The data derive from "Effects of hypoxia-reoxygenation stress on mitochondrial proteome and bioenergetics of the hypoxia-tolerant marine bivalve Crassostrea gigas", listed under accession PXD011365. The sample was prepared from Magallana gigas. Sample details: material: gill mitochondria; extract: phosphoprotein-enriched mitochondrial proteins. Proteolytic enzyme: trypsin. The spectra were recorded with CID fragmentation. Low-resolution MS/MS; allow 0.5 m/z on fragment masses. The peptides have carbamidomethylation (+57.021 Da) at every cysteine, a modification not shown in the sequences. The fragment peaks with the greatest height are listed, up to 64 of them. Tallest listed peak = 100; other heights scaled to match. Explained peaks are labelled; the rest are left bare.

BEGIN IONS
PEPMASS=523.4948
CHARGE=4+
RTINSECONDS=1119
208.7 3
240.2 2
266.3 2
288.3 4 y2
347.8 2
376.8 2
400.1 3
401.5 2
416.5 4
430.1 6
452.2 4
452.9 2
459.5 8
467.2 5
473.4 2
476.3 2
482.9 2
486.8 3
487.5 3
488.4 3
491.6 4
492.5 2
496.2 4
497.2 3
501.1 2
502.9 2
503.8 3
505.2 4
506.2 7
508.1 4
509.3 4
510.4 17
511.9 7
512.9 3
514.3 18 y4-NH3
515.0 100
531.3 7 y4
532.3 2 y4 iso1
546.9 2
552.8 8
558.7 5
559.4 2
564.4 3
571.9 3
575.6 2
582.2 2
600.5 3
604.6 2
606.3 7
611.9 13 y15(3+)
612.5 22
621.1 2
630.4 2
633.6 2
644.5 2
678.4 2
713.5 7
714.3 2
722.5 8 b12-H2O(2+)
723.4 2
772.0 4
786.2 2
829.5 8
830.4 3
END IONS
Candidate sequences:
1. EQCEKECSHTTAVDKIR (99%)
Modifications: only the fixed ones
Calculated monoisotopic mass: 2089.9521 Da
Error: -1.0 ppm
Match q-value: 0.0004
Observed mass: 2089.950 Da
Residues whose order the peaks leave open: E1-Q2, C3-V13, D14-K15, I16-R17